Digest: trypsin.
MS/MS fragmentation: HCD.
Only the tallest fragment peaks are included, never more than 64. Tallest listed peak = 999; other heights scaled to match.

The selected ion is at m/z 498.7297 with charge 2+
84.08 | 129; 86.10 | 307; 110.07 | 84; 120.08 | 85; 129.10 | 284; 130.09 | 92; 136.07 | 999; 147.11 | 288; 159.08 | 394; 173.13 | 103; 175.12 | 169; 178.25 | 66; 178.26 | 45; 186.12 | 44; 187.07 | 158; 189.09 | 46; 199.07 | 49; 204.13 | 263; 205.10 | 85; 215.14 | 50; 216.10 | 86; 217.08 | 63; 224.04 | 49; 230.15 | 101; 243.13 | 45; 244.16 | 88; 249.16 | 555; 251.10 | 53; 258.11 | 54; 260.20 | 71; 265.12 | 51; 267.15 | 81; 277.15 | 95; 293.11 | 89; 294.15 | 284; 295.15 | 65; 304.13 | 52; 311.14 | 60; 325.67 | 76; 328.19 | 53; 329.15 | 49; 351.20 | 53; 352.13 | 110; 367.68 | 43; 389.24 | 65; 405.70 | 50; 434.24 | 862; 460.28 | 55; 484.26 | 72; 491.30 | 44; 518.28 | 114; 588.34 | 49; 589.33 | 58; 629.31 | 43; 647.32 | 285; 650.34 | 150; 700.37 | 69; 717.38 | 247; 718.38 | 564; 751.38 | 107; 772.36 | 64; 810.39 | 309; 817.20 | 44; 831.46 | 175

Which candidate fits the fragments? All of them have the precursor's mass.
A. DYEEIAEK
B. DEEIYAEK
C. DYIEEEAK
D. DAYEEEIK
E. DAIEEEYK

D
For the b and y ions, the match counts are 2 for A, 1 for B, 1 for C, 8 for D and 4 for E.

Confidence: 99%
Assigned peaks:
immonium K-NH3 84.08
immonium L/I 86.10
y1-H2O 129.10
y1-NH3 130.09
immonium Y 136.07
y1 147.11
a2 159.08
b2 187.07
y2 260.20
y3 389.24
y6++ 405.70
y4 518.28
y5-H2O 629.31
y5 647.32
y6 810.39